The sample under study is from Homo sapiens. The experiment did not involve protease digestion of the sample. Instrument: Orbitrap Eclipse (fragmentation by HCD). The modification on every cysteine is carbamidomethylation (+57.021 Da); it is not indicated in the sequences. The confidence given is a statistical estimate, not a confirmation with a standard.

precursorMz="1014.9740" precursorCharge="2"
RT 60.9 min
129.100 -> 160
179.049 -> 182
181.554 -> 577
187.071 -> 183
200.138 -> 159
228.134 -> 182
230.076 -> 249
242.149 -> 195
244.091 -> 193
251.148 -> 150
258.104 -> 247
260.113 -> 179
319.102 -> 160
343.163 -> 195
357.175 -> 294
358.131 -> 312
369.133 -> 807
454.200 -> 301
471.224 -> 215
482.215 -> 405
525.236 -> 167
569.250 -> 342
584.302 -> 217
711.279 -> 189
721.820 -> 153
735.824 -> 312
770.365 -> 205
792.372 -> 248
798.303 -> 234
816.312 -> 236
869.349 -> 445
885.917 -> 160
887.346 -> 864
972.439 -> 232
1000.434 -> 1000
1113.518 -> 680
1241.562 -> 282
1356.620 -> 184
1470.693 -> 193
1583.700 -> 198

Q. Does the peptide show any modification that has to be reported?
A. No modifications to list.

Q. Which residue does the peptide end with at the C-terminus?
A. A = alanine.

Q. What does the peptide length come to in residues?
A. 19 residues.

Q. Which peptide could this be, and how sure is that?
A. ACHLSCSALLQDNIADAVA
Reliability: secure, 99%
Not ruled out: -

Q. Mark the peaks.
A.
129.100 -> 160 unassigned
179.049 -> 182 unassigned
181.554 -> 577 unassigned
187.071 -> 183 int. AD
200.138 -> 159 int. NI-CO
228.134 -> 182 int. NI
230.076 -> 249 int. DN
242.149 -> 195 y3-H2O
244.091 -> 193 int. QD
251.148 -> 150 int. HL
258.104 -> 247 unassigned
260.113 -> 179 unassigned
319.102 -> 160 unassigned
343.163 -> 195 int. DNI
357.175 -> 294 y4-H2O
358.131 -> 312 unassigned
369.133 -> 807 b3
454.200 -> 301 unassigned
471.224 -> 215 unassigned
482.215 -> 405 b4
525.236 -> 167 unassigned
569.250 -> 342 b5
584.302 -> 217 unassigned
711.279 -> 189 b6-H2O
721.820 -> 153 unassigned
735.824 -> 312 b13^2
770.365 -> 205 y8-H2O
792.372 -> 248 b14^2
798.303 -> 234 b7-H2O
816.312 -> 236 b7
869.349 -> 445 b8-H2O
885.917 -> 160 unassigned
887.346 -> 864 b8
972.439 -> 232 a9
1000.434 -> 1000 b9
1113.518 -> 680 b10
1241.562 -> 282 b11
1356.620 -> 184 b12
1470.693 -> 193 unassigned
1583.700 -> 198 unassigned